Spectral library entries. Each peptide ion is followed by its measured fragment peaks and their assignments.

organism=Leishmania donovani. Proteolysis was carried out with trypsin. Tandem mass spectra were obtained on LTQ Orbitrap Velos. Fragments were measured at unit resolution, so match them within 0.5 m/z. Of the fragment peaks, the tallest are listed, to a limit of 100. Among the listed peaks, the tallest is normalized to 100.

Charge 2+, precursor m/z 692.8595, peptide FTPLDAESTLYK
221.1;17 "a2"
227.1;7
235.1;14
249.1;17 "b2"
253.1;6
263.1;6
274.0;43
292.1;8 "y2-H2O"
310.3;7 "y2"
326.1;6
329.2;7
389.2;6
402.9;15
422.2;10
429.9;6
431.3;6 "a4"
432.3;11
438.3;9
444.3;9
462.2;8
465.2;5
473.3;20
494.3;6
504.3;9
518.4;6
526.3;16
532.3;9
534.2;7
541.1;7
550.4;9
556.3;10 "b5-H2O"
566.5;8
569.0;49 "y10^2+"
572.3;6
574.0;10
579.4;8
580.3;9
604.3;6
611.4;13 "y5"
621.4;7
623.9;8
627.4;7 "b6-H2O"
633.3;8
639.4;7
645.1;8
648.4;6
660.3;32
664.1;11
668.4;7
696.4;8
697.3;8
710.5;11
717.5;9
729.4;5
736.9;8
738.5;15
740.4;22 "y6"
746.4;6 "a7"
749.7;7
755.1;6
776.4;8
780.4;9
792.4;9
793.4;33
796.4;7
807.7;7
811.4;24 "y7"
815.4;11
817.6;8
849.7;8
866.5;12
885.4;10
891.3;6
894.5;9
897.3;6
898.5;8
921.5;6
924.5;9
926.5;54 "y8"
952.4;20
955.6;5
969.5;11
982.0;5
994.6;6
1004.5;7
1010.5;9
1012.5;6
1021.6;8 "y9-H2O"
1039.5;15 "y9"
1042.5;8
1092.7;56
1122.6;7
1136.6;100 "y10"
1141.5;13
1149.7;53
1156.5;6
1170.9;9
1236.5;10
1238.7;10 "b11"
1246.7;27
How sure: 99%

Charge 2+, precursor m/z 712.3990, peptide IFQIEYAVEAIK
233.1;24 "a2"
235.1;5
242.0;6
260.2;9 "y2"
261.0;25 "b2"
276.0;16
297.2;4
331.2;12 "y3"
336.1;5
339.3;5
356.2;5
371.2;6 "b3-H2O"
389.2;72 "b3"
403.1;7
409.2;5
412.3;5
417.2;6
428.2;6
442.2;11 "y4-H2O"
460.2;37 "y4"
467.2;5
474.2;12 "a4"
476.1;4
484.2;6 "b4-H2O"
487.5;5
493.1;5
500.3;6
502.3;19 "b4"
517.2;12
523.3;6
527.2;5
541.4;5
554.2;8
559.3;42 "y5"
568.2;6
582.3;19 "y10^2+"
586.2;4
589.3;5
599.3;9
603.4;4 "a5"
610.9;4
613.3;8
622.3;12
630.3;83 "y6"
638.5;5
648.4;6
654.5;5
665.4;7
667.5;10
672.4;7
675.3;5
681.6;6
684.4;9
686.4;5
722.4;6
731.4;5
749.2;7
751.3;6
757.4;5
758.1;5
764.4;5
775.3;5
780.2;6
788.4;4
793.4;92 "y7"
796.4;4
801.3;5
808.5;4
828.2;11
830.5;5
831.5;11
839.6;5
863.4;5
864.7;5
865.5;22 "b7"
889.5;4
895.5;6
898.6;4
904.4;11 "y8-H2O"
922.4;100 "y8"
923.6;9 "y8 iso1"
936.4;5
945.5;4
964.5;27 "b8"
967.5;5
979.4;8
1035.5;86 "y9"
1036.4;14 "y9 iso1"
1046.6;7
1052.5;4
1089.5;4
1093.5;22 "b9"
1126.5;9
1143.6;5
1145.5;8 "y10-H2O"
1160.7;4
1163.5;60 "y10"
1273.5;4
1277.5;39 "b11"
1310.8;8
How sure: 99%

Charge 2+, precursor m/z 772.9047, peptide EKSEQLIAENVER
222.2;6
240.1;14 "b2-H2O"
254.2;3
263.1;4
269.0;7
280.1;9
333.2;5
353.1;4
367.2;6
376.2;5
384.1;4
391.3;4
392.5;6
402.1;9
410.2;4
412.3;7
424.1;6
427.2;13
435.2;7
456.3;8 "b4-H2O"
470.4;8
473.3;10
493.2;7
502.3;6
508.0;4
516.4;5
517.3;8 "y4"
523.3;4
528.2;9
531.3;5
532.5;9
546.3;8
554.4;5
555.5;6
566.4;5
567.4;9
569.5;4
572.3;5
578.4;5
584.3;5 "b5-H2O"
588.4;5
599.4;4
602.1;10
628.4;10 "y5-H2O"
632.4;8
640.3;5
644.4;6
646.4;23 "y5"
655.5;6
669.2;6
670.3;12
673.2;5
686.4;4
697.3;42 "b6-H2O"
701.4;10
710.4;12
717.4;100 "y6"
718.4;5 "y6 iso1"
726.4;6
727.8;14
734.5;4
738.4;6
743.4;6
782.4;10
809.3;9
810.6;6
813.7;8
820.5;6
830.4;49 "y7"
831.5;5 "y7 iso1"
839.7;4
849.3;4
855.6;10
881.7;9
906.8;4
940.5;7
943.5;26 "y8"
944.7;6 "y8 iso1"
957.5;4
965.5;5
993.5;6
1054.3;4
1055.7;9
1057.6;6
1071.6;17 "y9"
1072.5;4 "y9 iso1"
1073.8;5
1139.5;8
1173.7;8
1179.7;7
1193.6;6
1200.8;10 "y10"
1218.5;4
1232.6;10
1257.7;6
1269.8;4
1284.4;4
1287.7;52 "y11"
1373.8;11
1415.7;8 "y12"
How sure: 99%